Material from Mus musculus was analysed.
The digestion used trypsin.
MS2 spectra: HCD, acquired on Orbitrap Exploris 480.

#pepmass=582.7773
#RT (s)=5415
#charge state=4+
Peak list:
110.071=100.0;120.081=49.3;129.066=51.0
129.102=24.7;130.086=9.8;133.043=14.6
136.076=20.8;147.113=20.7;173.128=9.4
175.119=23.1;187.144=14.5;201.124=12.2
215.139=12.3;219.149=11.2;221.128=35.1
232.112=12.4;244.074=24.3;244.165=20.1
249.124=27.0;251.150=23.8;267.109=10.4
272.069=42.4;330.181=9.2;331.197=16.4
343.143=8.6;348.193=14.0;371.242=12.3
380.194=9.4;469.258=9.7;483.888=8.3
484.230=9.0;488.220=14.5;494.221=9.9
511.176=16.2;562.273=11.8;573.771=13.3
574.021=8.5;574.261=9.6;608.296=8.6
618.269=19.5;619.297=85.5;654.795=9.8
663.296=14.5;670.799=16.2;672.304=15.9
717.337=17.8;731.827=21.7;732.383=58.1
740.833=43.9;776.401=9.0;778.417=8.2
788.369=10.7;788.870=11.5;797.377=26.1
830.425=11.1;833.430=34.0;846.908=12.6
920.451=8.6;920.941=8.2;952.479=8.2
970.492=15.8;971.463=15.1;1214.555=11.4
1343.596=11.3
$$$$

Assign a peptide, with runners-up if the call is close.
1. QC[+57.0215]VTFVLHEEDHTLGNC[+57.0215]LR: 0.99

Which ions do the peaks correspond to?
110.071: Imm-H; 120.081: Imm-F; 133.043: Imm-C(cam); 173.128: int(VT-CO); 175.119: y1; 187.144: int(TL-CO); 201.124: int(VT); 215.139: int(TL); 221.128: int(TF-CO); 249.124: int(TF); 251.150: int(LH); 267.109: int(HE); 272.069: b2-NH3; 330.181: int(VTF-H2O); 348.193: int(VTF); 380.194: int(LHE); 494.221: y12^3; 511.176: int(HEED); 562.273: y4; 618.269: b5-H2O; 619.297: y5; 663.296: y11-H2O^2; 670.799: b11-H2O^2; 672.304: y11^2; 717.337: b6-H2O; 731.827: y12-H2O^2; 732.383: y6; 740.833: y12^2; 788.369: y13-H2O^2; 788.870: y13-NH3^2; 797.377: y13^2; 830.425: b7-H2O; 833.430: y7; 846.908: y14^2; 920.451: y15^2; 952.479: y8-H2O; 970.492: y8; 1214.555: y10; 1343.596: y11

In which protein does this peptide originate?
DNA-directed RNA polymerases I and III subunit RPAC2 (Polr1d, P97304), residues 38 to 56.

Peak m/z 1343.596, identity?
Ion y11 is the peak at m/z 1343.596: the last 11 residues (EEDHTLGNCLR), charge 1+.

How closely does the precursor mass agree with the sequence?
The theoretical value, m/z 582.7769, yields a relative error of +0.6 ppm.

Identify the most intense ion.
At m/z 110.071 the ion is Imm-H, which denotes the immonium ion of histidine.